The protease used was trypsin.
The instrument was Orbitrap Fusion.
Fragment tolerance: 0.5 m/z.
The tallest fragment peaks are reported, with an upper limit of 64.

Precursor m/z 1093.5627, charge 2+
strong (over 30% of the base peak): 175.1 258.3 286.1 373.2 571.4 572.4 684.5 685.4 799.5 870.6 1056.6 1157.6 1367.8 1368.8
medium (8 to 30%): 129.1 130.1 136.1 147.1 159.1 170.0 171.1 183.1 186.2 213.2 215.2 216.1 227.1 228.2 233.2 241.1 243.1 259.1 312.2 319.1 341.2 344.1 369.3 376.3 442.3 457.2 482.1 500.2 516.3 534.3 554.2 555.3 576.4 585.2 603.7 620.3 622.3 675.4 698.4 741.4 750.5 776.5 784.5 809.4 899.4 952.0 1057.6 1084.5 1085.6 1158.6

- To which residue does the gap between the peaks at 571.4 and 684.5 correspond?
  It works out to 113.1, which fits leucine or isoleucine (L/I) (residue mass 113.1).

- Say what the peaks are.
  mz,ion
175.1,y1 +R
571.4,y4 +PWL
684.5,y5 +L
799.5,y6 +D
870.6,y7 +A
1056.6,y8 +W
1157.6,y9 +T
1367.8,y11 +PL
741.4,y12++ +N
286.1,b2 +WV
373.2,b3 +S
554.2,y4-NH3
899.4,b8-NH3
258.3,a2
620.3,a5
1084.5,p-H2O++
572.4,y4 M+1
685.4,y5 M+1
1057.6,y8 M+1
1158.6,y9 M+1
1368.8,y11 M+1

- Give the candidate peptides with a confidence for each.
    WVSQFGNPLTWADLPWLR 99%

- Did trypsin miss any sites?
  No missed sites.